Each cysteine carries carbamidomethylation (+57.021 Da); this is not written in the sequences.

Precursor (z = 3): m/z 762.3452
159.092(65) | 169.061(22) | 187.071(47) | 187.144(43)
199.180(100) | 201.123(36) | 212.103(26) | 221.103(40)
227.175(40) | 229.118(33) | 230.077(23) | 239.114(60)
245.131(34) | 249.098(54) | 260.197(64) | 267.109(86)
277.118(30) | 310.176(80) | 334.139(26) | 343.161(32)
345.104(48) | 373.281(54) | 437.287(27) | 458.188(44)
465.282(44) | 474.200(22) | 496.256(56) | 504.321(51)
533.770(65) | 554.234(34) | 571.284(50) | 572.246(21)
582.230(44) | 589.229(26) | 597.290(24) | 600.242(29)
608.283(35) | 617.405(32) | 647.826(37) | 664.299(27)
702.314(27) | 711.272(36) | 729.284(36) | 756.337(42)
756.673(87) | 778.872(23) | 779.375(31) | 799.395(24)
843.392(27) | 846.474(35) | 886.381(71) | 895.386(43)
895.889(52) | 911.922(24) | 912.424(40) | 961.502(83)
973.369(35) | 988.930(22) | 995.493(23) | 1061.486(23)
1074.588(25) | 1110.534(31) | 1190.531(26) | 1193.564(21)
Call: EGFEHEFDIDALRDDWYK (99%)
Molecular formula: C104H141N25O34 | Calculated mass: 2284.0073 Da | Precursor mass error: +2.8 ppm | Matched intensity: 42% | Bond coverage: 11 of 17 | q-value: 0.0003 | Observed mass: 2284.014 Da
Ion assignments:
159.092(65) (immonium W) | 169.061(22) (b2-H2O+) | 187.071(47) (b2+) | 187.144(43) (unknown)
199.180(100) (unknown) | 201.123(36) (unknown) | 212.103(26) (unknown) | 221.103(40) (unknown)
227.175(40) (unknown) | 229.118(33) (unknown) | 230.077(23) (unknown) | 239.114(60) (unknown)
245.131(34) (unknown) | 249.098(54) (unknown) | 260.197(64) (unknown) | 267.109(86) (unknown)
277.118(30) (unknown) | 310.176(80) (y2+) | 334.139(26) (b3+) | 343.161(32) (unknown)
345.104(48) (unknown) | 373.281(54) (unknown) | 437.287(27) (unknown) | 458.188(44) (unknown)
465.282(44) (unknown) | 474.200(22) (unknown) | 496.256(56) (y3+) | 504.321(51) (unknown)
533.770(65) (y8++) | 554.234(34) (unknown) | 571.284(50) (unknown) | 572.246(21) (a5+)
582.230(44) (b5-H2O+) | 589.229(26) (unknown) | 597.290(24) (unknown) | 600.242(29) (b5+)
608.283(35) (unknown) | 617.405(32) (unknown) | 647.826(37) (y10++) | 664.299(27) (unknown)
702.314(27) (b12++) | 711.272(36) (b6-H2O+) | 729.284(36) (b6+) | 756.337(42) (p-H2O+++)
756.673(87) (p-NH3+++) | 778.872(23) (y12++) | 779.375(31) (y12++ M+1) | 799.395(24) (unknown)
843.392(27) (y13++) | 846.474(35) (unknown) | 886.381(71) (b15-H2O++) | 895.386(43) (b15++)
895.889(52) (b15++ M+1) | 911.922(24) (y14++) | 912.424(40) (y14++ M+1) | 961.502(83) (unknown)
973.369(35) (b8-H2O+) | 988.930(22) (unknown) | 995.493(23) (y7+) | 1061.486(23) (unknown)
1074.588(25) (unknown) | 1110.534(31) (unknown) | 1190.531(26) (unknown) | 1193.564(21) (unknown)

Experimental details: The peptides result from digestion with trypsin. Instrument: Q Exactive, HCD.